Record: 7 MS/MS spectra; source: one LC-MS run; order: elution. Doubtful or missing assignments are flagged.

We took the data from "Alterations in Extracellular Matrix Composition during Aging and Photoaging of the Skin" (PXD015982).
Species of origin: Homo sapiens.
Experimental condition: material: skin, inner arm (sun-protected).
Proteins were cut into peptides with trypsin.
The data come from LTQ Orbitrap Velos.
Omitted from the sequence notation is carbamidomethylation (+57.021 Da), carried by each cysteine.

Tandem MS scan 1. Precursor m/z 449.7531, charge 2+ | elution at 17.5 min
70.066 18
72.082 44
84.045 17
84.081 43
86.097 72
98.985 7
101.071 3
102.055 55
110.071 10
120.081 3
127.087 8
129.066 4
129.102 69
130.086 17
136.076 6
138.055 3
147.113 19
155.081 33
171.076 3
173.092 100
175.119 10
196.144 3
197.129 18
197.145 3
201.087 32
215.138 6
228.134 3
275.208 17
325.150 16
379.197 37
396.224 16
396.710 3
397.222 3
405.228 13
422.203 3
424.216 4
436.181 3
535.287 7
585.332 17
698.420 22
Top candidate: none found

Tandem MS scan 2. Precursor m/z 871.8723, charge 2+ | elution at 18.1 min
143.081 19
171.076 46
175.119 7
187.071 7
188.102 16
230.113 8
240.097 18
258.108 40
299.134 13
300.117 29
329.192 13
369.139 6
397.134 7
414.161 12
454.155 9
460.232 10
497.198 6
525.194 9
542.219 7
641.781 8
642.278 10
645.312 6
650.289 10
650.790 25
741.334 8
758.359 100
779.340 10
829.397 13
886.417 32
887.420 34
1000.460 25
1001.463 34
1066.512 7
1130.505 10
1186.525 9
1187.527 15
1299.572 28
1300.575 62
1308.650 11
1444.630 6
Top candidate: not identified

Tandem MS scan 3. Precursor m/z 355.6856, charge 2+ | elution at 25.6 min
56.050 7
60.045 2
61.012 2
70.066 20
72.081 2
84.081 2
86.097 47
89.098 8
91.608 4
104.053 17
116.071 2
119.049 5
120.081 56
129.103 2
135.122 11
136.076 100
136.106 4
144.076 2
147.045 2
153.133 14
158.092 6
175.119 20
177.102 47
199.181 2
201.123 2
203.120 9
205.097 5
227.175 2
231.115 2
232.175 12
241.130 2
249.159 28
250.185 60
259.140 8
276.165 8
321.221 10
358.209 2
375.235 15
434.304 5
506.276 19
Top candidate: no reliable match

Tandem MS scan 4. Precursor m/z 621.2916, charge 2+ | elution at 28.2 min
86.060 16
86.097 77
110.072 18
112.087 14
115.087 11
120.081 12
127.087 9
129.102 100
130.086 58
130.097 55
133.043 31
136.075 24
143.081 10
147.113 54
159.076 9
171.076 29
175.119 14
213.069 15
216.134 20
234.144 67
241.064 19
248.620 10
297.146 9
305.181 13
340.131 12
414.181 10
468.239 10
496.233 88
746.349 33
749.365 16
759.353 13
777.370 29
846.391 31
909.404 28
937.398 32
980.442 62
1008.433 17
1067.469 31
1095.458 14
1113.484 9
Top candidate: KQTSWDDFSK
P(correct): 55%
Runners-up: other (45%)
Annotation:
imm. F 120.081
y_1-18 129.102
y_1-17 130.086
y_1 147.113
y_2-18 216.134
y_2 234.144
y_4 496.233
b_6 746.349
a_8 980.442
b_8 1008.433
a_9 1067.469
b_9 1095.458
y_9 1113.484

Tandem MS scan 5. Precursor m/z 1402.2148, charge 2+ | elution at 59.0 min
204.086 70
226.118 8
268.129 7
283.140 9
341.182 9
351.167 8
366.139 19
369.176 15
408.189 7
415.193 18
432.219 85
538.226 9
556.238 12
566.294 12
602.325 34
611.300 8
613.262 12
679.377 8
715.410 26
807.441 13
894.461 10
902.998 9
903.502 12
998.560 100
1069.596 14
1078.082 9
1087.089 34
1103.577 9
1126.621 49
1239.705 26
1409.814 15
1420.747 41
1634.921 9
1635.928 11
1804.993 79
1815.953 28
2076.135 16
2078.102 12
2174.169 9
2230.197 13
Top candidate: no peptide assigned

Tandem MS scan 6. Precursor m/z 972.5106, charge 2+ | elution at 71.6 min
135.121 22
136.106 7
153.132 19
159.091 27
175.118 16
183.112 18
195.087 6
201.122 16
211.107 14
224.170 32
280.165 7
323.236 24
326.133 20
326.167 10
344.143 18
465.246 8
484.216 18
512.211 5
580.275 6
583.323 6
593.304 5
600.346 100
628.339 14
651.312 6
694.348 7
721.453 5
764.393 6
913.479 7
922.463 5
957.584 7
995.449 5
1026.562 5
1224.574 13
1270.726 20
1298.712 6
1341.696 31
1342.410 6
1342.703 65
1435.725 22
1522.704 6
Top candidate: none found

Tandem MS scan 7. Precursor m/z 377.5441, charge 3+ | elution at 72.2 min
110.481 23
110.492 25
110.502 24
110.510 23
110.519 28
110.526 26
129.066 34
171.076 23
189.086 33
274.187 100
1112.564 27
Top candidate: QKGAETELVR
P(correct): 40%
Runners-up: other (60%)
Annotation:
y_2 274.187